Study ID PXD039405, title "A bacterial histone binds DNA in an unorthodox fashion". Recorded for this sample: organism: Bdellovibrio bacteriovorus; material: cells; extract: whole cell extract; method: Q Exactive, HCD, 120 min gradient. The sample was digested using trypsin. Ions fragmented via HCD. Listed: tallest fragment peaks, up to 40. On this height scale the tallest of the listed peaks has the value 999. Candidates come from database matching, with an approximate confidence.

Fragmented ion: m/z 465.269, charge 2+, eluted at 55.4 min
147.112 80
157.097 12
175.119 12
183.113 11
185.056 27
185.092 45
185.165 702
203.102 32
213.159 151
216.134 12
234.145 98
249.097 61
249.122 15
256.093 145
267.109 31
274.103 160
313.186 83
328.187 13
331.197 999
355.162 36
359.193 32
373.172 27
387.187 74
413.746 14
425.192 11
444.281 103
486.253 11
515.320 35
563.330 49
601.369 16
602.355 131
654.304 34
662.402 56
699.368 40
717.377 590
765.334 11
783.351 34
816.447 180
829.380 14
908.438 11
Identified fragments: y1 +K 147.11 | y2 +S 234.15 | y3 +P 331.20 | y4 +L 444.28 | y5 +A 515.32 | y6 +S 602.36 | y7 +D 717.38 | y7²⁺ 359.19 | y8 +V 816.45 | b2 +IV 213.16 | b3 +D 328.19 | b5 +SA 486.25 | y2-H2O 216.13 | y3-H2O 313.19 | y7-H2O 699.37 | a2 185.17 | internal PS-CO 157.10 | internal PS 185.09 | internal DSA-H2O 256.09 | internal DSA 274.10 | internal VDSA 373.17 | internal DSAL 387.19
Rank 1: IVDSALPSK 99%
Modified residues: none | Monoisotopic mass: 928.5229 Da | Matched intensity: 89% | Backbone bonds with an ion: 8 of 8 | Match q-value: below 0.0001 | Taxon: Bdellovibrio bacteriovorus